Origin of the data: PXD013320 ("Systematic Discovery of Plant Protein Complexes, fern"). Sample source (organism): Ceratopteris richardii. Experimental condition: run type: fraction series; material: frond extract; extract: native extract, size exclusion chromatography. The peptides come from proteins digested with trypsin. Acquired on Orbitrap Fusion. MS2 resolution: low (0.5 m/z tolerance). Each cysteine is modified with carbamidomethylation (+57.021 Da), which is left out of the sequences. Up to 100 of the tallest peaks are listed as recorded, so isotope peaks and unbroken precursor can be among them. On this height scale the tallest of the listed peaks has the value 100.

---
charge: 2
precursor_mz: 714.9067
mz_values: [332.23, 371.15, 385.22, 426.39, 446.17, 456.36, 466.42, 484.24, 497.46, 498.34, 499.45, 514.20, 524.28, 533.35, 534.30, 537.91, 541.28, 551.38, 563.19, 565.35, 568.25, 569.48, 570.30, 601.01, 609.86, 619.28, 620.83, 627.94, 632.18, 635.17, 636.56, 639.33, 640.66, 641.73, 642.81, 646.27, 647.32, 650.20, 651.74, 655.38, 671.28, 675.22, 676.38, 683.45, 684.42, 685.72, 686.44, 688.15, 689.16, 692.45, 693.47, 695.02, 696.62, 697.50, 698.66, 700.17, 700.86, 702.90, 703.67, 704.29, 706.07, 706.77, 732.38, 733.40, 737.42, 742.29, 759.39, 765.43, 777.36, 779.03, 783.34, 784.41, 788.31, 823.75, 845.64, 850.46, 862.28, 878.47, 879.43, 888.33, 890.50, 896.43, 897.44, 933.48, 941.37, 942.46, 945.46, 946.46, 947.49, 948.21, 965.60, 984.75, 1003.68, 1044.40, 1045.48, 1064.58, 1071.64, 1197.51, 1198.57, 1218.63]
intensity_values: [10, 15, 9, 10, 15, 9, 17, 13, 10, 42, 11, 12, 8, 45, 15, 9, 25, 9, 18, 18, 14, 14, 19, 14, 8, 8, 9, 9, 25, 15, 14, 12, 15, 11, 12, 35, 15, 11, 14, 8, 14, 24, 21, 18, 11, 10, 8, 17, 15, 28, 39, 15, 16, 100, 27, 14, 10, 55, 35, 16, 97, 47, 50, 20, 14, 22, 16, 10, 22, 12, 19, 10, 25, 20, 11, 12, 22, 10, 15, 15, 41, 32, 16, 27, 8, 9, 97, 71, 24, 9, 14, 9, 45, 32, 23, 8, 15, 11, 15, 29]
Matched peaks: y4+ 446.17, y5+ +S 533.35, y6+ +L 646.27, y7+ +L 759.39, y8+ +E 888.33, y9+ +G 945.46, y10+ +V 1044.40, b4+ 385.22, b5+ +V 484.24, b6+ +G 541.28, b8+ +EL 783.34, b9+ +L 896.43, b8-H2O+ 765.43, b9-H2O+ 878.47, p-H2O++ 706.07, y5+ M+1 534.30, y6+ M+1 647.32, b8+ M+1 784.41, b9+ M+1 897.44, y9+ M+1 946.46, y10+ M+1 1045.48
Suggested sequence: LGTLVGELLSDVGR
Conf.: 99%
Molecular formula: C62H109N17O21; Monoisotopic mass: 1427.7984 Da; Precursor mass error: +0.3 ppm; Backbone bonds with an ion: 7 of 13; Source protein: Uncharacterized protein (KP509_14G026600, A0A8T2TAD3); Location: 104-117; Precursor neutral mass: 1427.799 Da; Residues the ladder does not order: L1-L4, D11-R14